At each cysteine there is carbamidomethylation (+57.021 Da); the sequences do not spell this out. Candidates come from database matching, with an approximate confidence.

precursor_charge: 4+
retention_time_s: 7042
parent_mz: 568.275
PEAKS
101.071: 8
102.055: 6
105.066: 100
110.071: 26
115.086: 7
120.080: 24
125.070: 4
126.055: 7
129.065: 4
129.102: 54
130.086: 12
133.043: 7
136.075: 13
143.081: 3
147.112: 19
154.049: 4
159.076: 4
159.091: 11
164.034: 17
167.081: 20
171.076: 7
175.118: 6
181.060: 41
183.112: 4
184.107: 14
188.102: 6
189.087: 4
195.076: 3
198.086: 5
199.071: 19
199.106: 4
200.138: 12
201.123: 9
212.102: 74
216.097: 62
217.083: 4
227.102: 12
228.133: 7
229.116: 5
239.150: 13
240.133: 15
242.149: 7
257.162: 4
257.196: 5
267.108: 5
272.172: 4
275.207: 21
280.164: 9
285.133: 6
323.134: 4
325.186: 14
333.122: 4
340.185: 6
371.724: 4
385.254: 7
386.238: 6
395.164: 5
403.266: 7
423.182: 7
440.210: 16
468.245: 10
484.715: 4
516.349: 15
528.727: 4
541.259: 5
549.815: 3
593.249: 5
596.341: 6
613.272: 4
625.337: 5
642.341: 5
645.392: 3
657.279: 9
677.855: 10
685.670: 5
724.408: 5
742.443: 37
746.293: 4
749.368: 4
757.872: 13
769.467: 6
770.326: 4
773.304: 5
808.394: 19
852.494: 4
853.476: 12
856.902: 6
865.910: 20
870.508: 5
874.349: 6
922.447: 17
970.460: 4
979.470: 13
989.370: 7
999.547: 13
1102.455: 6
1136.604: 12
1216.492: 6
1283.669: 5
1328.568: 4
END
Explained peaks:
147.112 y1 +K
275.207 y2 +K
403.266 y3 +Q
516.349 y4 +L
645.392 y5 +E
742.443 y6 +P
371.724 y6(2+)
870.508 y7 +Q
999.547 y8 +E
1136.604 y9 +H
1283.669 y10 +F
642.341 y10(2+)
677.855 y11(2+) +A
757.872 y12(2+) +C
808.394 y13(2+) +T
865.910 y14(2+) +D
922.447 y15(2+) +L
979.470 y16(2+) +N
685.670 y17(3+) +P
216.097 b2 +SQ
129.102 y1-H2O
130.086 y1-NH3
257.196 y2-H2O
385.254 y3-H2O
386.238 y3-NH3
852.494 y7-H2O
853.476 y7-NH3
749.368 y12-NH3(2+)
856.902 y14-H2O(2+)
970.460 y16-H2O(2+)
198.086 b2-H2O
199.071 b2-NH3
188.102 a2
325.186 internal PNL
333.122 internal TCA
340.185 internal PEL
395.164 internal HEQ
440.210 internal PNLD
468.245 internal QPEL
541.259 internal PNLDT
596.341 internal PELQK
101.071 immonium Q
102.055 immonium E
110.071 immonium H
120.080 immonium F
133.043 immonium C(cam)
Match: SQPNLDTCAFHEQPELQKK, 0.99
Chemical formula: C97H152N28O33S; Intensity explained: 51%; Cleavages seen: 17 of 18; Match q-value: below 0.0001; Precursor neutral mass: 2269.071 Da

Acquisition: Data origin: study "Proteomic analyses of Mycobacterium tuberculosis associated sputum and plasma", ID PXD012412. The study covers Mycobacterium tuberculosis and Homo sapiens. Recorded for this sample: extract: FASP tryptic digest. Cleaved with trypsin. Setup: Q Exactive, HCD.